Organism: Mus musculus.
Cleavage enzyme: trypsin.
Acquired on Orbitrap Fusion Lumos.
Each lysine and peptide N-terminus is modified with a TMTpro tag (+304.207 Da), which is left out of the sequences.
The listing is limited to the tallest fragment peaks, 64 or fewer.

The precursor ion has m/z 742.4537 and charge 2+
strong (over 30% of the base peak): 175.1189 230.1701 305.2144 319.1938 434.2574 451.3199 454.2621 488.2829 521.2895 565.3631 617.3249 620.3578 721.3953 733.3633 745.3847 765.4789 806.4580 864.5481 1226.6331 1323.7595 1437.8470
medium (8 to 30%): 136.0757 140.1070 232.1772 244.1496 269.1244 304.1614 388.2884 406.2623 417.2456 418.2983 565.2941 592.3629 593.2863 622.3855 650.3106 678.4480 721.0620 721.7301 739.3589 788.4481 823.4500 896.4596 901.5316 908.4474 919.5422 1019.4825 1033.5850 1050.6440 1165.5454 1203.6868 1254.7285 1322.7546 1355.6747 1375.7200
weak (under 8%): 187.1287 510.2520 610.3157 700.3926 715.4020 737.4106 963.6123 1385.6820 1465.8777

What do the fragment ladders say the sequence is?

Converting the precursor at m/z 742.4537 (2+) to neutral mass gives 1482.893 Da.

The y-ion series, read from the C-terminus, with a start of 19.018 (water plus a proton):
y1 451.3199: +432.3021 = K(+304.21)
y2 565.3631: +114.0432 = N
y3 678.4480: +113.0849 = L/I
y4 765.4789: +87.0309 = S
y5 864.5481: +99.0692 = V
y6 963.6123: +99.0642 = V
y7 1050.6440: +87.0317 = S
Step from the last y ion to MH+: 433.26 = E with the terminal +304.21

b-ion ladder, read starting at the N-terminus, from a single proton (1.007):
b1 434.2574: +433.2501 = E with the terminal +304.21
b2 521.2895: +87.0321 = S
b3 620.3578: +99.0683 = V
b5 806.4580: +186.1002 = a mass that would fit S + V
b6 919.5422: +113.0842 = L/I
b7 1033.5850: +114.0428 = N
MH+ less water exceeds the last b ion by 432.30, corresponding to K(+304.21)

The assignment is ESVVSINK, and calculation gives its mass as 1482.890 Da. Telling L from I takes more than these masses.

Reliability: 0.99
Explained peaks:
m/z 765.48: y4
m/z 620.36: b3
m/z 451.32: y1
m/z 565.36: y2
m/z 434.26: b1
m/z 305.21: cleaved tag
m/z 806.46: b5
m/z 521.29: b2
m/z 864.55: y5
m/z 678.45: y3
m/z 901.53: b6-H2O
m/z 592.36: a3
m/z 1033.59: b7
m/z 788.45: b5-H2O
m/z 1050.64: y7
m/z 919.54: b6
m/z 406.26: a1
m/z 963.61: y6